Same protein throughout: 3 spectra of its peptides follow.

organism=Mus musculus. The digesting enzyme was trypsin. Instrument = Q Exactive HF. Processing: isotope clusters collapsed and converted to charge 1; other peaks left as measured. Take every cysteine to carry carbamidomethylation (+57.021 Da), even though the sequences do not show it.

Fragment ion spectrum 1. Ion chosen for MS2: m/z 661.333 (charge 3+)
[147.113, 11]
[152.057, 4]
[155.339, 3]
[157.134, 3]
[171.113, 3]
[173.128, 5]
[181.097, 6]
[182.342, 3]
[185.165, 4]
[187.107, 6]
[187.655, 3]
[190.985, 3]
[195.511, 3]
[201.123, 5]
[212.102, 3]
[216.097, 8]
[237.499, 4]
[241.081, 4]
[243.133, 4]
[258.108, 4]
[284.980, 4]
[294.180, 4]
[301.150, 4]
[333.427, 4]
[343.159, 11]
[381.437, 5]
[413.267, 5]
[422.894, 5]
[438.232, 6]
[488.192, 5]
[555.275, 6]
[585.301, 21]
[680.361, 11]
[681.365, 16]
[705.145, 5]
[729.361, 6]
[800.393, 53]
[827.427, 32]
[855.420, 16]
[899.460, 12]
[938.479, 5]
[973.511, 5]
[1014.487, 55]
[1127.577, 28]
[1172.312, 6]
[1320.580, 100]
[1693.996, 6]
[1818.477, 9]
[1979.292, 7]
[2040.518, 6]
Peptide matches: {"LGGDVSPTQIDVSQFGSFK": "99%"}
Fragment annotation: {"y1+": 147.11, "y2+": 294.18, "y4+": 438.23, "y5+": 585.30, "y7+": 800.39, "y8+": 899.46, "y9+": 1014.49, "y10+": 1127.58, "b2+": 171.11, "b4+": 343.16, "b9+": 855.42, "a9+": 827.43, "internal-VS": 187.11, "internal-SQ": 216.10, "internal-PTQID": 555.28}

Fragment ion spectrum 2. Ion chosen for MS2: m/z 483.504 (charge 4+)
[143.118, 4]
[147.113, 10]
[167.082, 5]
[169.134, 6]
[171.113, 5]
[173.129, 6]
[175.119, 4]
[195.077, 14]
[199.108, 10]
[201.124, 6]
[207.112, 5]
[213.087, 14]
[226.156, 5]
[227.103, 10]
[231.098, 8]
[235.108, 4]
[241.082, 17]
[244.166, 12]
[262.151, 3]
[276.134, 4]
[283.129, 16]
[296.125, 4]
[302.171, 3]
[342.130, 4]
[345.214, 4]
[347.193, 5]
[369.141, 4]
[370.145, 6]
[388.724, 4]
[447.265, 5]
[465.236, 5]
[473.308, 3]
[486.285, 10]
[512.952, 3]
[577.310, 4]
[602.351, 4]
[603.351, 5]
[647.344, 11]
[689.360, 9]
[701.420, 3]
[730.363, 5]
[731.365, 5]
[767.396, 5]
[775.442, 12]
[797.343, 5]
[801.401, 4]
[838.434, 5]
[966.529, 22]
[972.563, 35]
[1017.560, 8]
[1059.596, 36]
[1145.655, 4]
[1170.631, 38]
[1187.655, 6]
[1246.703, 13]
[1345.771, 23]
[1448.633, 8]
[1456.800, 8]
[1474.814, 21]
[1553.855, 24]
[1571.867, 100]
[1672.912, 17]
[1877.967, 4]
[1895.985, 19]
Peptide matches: {"EETPEVTKTSQVEKTPK": "99%"}
Fragment annotation: {"y1+": 147.11, "y2+": 244.17, "y3+": 345.21, "y4+": 473.31, "y5+": 602.35, "y6+": 701.42, "y9+": 1017.56, "y10+": 1145.66, "y11+": 1246.70, "y12+": 1345.77, "y13+": 1474.81, "y14+": 1571.87, "y15+": 1672.91, "y2-H2O+": 226.16, "y13-H2O+": 1456.80, "y14-H2O+": 1553.86, "b2-H2O+": 241.08, "b3-H2O+": 342.13, "a2+": 231.10, "internal-TP-CO": 171.11, "internal-VT-CO": 173.13, "internal-TP": 199.11, "internal-VT": 201.12, "internal-PE": 227.10}

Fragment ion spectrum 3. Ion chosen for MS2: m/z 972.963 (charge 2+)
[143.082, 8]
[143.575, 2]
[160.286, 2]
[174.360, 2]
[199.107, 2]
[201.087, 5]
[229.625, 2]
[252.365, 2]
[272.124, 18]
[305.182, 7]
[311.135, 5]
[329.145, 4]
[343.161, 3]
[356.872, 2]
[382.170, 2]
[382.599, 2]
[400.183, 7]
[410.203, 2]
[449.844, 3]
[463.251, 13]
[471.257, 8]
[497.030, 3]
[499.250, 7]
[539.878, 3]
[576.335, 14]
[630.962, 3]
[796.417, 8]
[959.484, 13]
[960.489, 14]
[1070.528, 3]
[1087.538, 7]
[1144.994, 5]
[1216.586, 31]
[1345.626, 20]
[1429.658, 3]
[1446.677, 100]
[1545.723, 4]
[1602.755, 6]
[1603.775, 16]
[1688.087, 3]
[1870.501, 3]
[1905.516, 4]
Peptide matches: {"AAEAGVTEEQYGYLGTSAK": "99%"}
Fragment annotation: {"y3+": 305.18, "y5+": 463.25, "y6+": 576.34, "y8+": 796.42, "y9+": 959.48, "y10+": 1087.54, "y11+": 1216.59, "y12+": 1345.63, "y13+": 1446.68, "y15+": 1602.76, "b2+": 143.08, "b3+": 272.12, "b4+": 343.16, "b5+": 400.18, "b6+": 499.25, "y13-NH3+": 1429.66, "b5-H2O+": 382.17, "a6+": 471.26, "internal-AE": 201.09, "internal-AEAG": 329.15, "y9+ 13C": 960.49}

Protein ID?
Microtubule-associated protein 1B (Map1b, P14873).